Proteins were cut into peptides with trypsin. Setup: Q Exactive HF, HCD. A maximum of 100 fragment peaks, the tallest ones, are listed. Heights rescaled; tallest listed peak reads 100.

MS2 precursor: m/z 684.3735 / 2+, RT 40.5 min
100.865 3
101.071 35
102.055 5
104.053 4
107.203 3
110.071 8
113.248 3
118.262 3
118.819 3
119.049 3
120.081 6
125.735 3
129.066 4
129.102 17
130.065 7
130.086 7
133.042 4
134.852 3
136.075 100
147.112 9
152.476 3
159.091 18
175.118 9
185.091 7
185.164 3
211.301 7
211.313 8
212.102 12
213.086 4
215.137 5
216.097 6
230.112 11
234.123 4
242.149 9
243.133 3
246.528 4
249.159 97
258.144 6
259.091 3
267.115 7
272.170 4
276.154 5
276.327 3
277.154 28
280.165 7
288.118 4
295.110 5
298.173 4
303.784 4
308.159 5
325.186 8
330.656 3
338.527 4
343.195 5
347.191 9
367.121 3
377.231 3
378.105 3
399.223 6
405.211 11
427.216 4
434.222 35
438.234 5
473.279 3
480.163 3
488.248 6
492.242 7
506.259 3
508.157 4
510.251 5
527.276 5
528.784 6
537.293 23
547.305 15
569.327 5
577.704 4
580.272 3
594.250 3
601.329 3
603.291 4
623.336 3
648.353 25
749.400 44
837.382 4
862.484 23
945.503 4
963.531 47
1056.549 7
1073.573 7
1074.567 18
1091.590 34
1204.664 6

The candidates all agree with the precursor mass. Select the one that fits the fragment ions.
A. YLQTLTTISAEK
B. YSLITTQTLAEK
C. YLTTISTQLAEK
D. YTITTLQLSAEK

Option: A; peptide: YLQTLTTISAEK.

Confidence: very high, 99%
Marked peaks: immonium Q at 101.071, immonium E at 102.055, y1-H2O at 129.102, y1-NH3 at 130.086, immonium Y at 136.075, y1 at 147.112, int(QT-H2O) at 212.102, int(TL) at 215.137, int(QT) at 230.112, int(LQ) at 242.149, a2 at 249.159, y2-H2O at 258.144, y2 at 276.154, b2 at 277.154, int(SAE) at 288.118, int(LQT-H2O) at 325.186, int(LQT) at 343.195, y3 at 347.191, b3 at 405.211, y4 at 434.222, b4-H2O at 488.248, b4 at 506.259, y10-H2O²⁺ at 537.293, y5 at 547.305, b5-H2O at 601.329, y6 at 648.353, y7 at 749.400, y8 at 862.484, y9 at 963.531, y10-H2O at 1073.573, y10 at 1091.590, y11 at 1204.664